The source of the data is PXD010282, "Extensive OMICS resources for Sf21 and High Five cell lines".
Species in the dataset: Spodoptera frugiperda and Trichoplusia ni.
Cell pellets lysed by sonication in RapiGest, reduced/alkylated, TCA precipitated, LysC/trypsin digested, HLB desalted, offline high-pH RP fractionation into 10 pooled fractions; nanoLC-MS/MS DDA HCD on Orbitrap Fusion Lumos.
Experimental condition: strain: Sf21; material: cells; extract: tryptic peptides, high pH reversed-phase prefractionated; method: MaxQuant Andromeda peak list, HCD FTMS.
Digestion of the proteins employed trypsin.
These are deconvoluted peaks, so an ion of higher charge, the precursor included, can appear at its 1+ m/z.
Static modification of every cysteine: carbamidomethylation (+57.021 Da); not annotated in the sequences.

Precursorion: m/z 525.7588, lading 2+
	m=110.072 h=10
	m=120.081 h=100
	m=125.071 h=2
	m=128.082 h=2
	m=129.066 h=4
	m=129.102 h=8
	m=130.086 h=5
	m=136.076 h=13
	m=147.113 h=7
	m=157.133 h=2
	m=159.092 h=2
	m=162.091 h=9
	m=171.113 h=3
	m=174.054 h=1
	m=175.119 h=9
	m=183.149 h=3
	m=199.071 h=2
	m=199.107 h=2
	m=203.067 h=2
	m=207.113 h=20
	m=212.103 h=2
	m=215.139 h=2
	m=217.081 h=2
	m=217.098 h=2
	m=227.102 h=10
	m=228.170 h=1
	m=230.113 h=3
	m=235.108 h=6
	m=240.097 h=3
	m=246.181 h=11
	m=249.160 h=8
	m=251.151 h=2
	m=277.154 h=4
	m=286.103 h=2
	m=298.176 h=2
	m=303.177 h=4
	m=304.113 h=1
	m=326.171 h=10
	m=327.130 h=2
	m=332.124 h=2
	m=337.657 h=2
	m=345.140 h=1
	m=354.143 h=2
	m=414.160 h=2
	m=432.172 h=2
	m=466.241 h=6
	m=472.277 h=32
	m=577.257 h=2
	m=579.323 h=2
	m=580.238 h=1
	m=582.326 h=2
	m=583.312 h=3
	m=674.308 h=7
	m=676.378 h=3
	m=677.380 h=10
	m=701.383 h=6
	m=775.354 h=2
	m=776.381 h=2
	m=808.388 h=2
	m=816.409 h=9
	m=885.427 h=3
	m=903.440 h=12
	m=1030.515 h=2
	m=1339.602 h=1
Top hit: FSDTQPEVK
Probability: 0.99
Mods: none
Mass error: +0.1 ppm
Bond coverage: 6 of 8
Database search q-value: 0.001
Observed mass: 1049.503 Da
Stretches of unproven order: T4-Q5, P6-E7
Identified fragments: 120.081 is imm(F), 129.102 is y1-H2O, 130.086 is y1-NH3, 147.113 is y1, 199.071 is DT-H2O internal, 199.107 is PE-CO internal, 203.067 is SD internal, 207.113 is a2, 212.103 is TQ-H2O internal, 217.081 is DT internal, 217.098 is b2-H2O, 227.102 is PE internal, 228.170 is y2-H2O, 230.113 is TQ internal, 235.108 is b2, 246.181 is y2, 286.103 is SDT-H2O internal, 304.113 is SDT internal, 326.171 is PEV internal, 327.130 is DTQ-H2O internal, 332.124 is b3-H2O, 345.140 is DTQ internal, 432.172 is SDTQ internal, 472.277 is y4, 582.326 is y5-H2O, 583.312 is y5-NH3, 701.383 is y6, 816.409 is y7, 885.427 is y8-H2O, 903.440 is y8